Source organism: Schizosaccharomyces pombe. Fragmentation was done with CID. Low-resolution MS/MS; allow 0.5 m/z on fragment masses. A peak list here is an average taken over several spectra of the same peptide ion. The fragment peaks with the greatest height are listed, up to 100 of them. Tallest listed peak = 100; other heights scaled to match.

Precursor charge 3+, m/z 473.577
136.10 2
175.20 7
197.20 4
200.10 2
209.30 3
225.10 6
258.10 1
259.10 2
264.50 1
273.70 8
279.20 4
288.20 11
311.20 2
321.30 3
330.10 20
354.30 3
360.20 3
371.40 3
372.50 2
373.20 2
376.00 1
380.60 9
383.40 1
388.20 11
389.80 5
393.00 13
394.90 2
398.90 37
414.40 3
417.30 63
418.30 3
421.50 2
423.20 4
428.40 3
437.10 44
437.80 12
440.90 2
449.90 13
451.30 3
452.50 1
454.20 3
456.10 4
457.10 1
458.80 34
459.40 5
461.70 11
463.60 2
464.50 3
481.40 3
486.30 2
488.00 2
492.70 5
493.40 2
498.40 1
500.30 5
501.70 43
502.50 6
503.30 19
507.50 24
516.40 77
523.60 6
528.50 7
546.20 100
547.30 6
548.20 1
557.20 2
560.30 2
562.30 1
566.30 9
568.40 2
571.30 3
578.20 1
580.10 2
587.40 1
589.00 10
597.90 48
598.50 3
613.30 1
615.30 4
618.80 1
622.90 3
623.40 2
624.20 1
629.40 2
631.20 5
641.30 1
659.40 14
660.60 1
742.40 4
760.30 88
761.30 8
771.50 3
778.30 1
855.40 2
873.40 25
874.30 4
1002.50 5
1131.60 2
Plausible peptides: {"E[Glu->pyro-Glu]LYDKELEEIR": "99%"}
Formula: C63H99N15O22
Intensity explained: 81%
Bonds covered: 8 of 10
Order taken from the database: E1-L2, K5-E6
Labelled peaks:
- 136.10: immonium Y
- 175.20: y1
- 197.20: a2
- 225.10: b2
- 273.70: y4++
- 288.20: y2
- 330.10: y5++
- 360.20: a3
- 380.60: b6++
- 388.20: b3
- 393.00: y9-H2O+++
- 398.90: y9+++
- 417.30: y3
- 418.30: y3 M+1
- 437.10: b7++
- 449.90: y7-H2O++
- 458.80: y7++
- 501.70: b8++
- 503.30: b4
- 507.50: y8-H2O++
- 516.40: y8++
- 546.20: y4
- 547.30: y4 M+1
- 566.30: b9++
- 589.00: y9-H2O++
- 597.90: y9++
- 622.90: b10++
- 659.40: y5
- 660.60: y5 M+1
- 760.30: b6
- 761.30: b6 M+1
- 855.40: b7-H2O
- 873.40: b7
- 874.30: b7 M+1
- 1002.50: b8
- 1131.60: b9